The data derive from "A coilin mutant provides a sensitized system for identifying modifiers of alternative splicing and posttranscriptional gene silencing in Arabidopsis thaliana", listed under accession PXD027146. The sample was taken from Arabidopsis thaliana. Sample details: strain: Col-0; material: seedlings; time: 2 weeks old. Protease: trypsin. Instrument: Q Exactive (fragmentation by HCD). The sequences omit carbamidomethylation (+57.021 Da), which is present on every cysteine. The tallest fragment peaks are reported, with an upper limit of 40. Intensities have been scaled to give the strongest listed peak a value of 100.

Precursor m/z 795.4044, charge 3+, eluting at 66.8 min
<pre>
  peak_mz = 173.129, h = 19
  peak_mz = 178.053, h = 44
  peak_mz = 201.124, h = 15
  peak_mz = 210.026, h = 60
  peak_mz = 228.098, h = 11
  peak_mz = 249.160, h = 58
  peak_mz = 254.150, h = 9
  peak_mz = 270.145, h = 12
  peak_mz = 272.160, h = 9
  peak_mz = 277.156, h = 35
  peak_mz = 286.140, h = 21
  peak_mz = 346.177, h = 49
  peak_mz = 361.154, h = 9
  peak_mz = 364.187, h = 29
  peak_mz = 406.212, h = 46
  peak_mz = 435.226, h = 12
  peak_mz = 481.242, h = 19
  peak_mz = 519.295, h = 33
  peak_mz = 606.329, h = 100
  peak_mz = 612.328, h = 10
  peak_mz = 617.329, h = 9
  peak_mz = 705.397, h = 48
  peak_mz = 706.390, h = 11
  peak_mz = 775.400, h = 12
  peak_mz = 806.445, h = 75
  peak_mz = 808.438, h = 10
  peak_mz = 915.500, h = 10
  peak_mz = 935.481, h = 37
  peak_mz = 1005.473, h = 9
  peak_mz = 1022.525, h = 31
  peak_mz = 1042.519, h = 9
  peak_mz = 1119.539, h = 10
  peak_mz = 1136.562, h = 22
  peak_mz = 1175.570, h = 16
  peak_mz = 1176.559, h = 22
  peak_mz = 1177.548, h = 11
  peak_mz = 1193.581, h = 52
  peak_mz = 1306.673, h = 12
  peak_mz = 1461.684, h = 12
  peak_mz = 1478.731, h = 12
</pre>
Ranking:
* LYSIASSALGDLGNSETVSLCVK	0.99
Formula: C102H170N26O37S
Monoisotopic mass: 2383.1941 Da
Precursor error: -1.1 ppm
Intensity explained: 79%
Neutral mass: 2383.191 Da
Order not fixed by the main ion series: L1-Y2, I4-L9, G10-D11, C21-K23
Matched peaks:
* 173.129 = internal SI-CO
* 201.124 = internal SI
* 249.160 = a2
* 254.150 = internal SIA-H2O
* 272.160 = internal SIA
* 277.156 = b2
* 286.140 = internal LGD
* 346.177 = b3-H2O
* 361.154 = internal SLC
* 364.187 = b3
* 406.212 = y3
* 435.226 = internal YSIA
* 519.295 = y4
* 606.329 = y5
* 617.329 = b6-H2O
* 705.397 = y6
* 775.400 = b8-H2O
* 806.445 = y7
* 935.481 = y8
* 1022.525 = y9
* 1119.539 = y10-NH3
* 1136.562 = y10
* 1175.570 = y11-H2O
* 1176.559 = y11-NH3
* 1193.581 = y11
* 1306.673 = y12
* 1461.684 = y14-NH3
* 1478.731 = y14